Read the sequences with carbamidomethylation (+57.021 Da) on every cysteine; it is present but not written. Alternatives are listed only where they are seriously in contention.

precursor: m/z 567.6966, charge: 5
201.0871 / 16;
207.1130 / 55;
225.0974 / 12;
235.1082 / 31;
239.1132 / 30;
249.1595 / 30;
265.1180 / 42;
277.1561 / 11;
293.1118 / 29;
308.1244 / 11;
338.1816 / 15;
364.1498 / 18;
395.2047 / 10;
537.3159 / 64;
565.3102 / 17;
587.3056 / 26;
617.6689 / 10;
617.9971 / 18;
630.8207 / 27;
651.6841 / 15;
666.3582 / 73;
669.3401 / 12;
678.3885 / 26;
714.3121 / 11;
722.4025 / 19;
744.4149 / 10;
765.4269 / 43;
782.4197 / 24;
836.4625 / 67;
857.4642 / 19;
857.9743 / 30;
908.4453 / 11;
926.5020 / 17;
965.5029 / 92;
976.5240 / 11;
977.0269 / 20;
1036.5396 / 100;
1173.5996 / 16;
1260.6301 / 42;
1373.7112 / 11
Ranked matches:
#1 SGYEAYLVTHNLLISHAEAVEAYRK [99%]
Modified residues: none
Calculated monoisotopic mass: 2833.4399 Da
Matched intensity: 81%
Cleavages seen: 13 of 24
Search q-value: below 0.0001
Precursor neutral mass: 2833.447 Da
What each peak is: y9 (1036.5396) | y8 (965.5029) | y5 (666.3582) | y7 (836.4625) | y4 (537.3159) | int(AY-CO) (207.1130) | y6 (765.4269) | int(YE-CO) (265.1180) | y11 (1260.6301) | int(AY) (235.1082) | int(TH) (239.1132) | int(YL-CO) (249.1595) | int(YE) (293.1118) | y11++ (630.8207) | y10++ (587.3056) | y17++ iso1 (977.0269) | y15++ (857.4642) | int(YEA) (364.1498) | y10 (1173.5996) | int(EA) (201.0871) | int(VTH) (338.1816) | int(SH) (225.0974) | y17++ (976.5240) | y12 (1373.7112) | int(YL) (277.1561) | b3 (308.1244) | y16+++ (617.6689)

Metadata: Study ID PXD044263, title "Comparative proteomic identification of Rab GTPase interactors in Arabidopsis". Sample origin: Arabidopsis thaliana. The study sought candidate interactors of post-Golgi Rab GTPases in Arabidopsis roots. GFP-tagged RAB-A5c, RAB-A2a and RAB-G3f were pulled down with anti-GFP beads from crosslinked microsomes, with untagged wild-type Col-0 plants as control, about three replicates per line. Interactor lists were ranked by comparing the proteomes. The peptides result from digestion with trypsin. Data acquired on Q Exactive.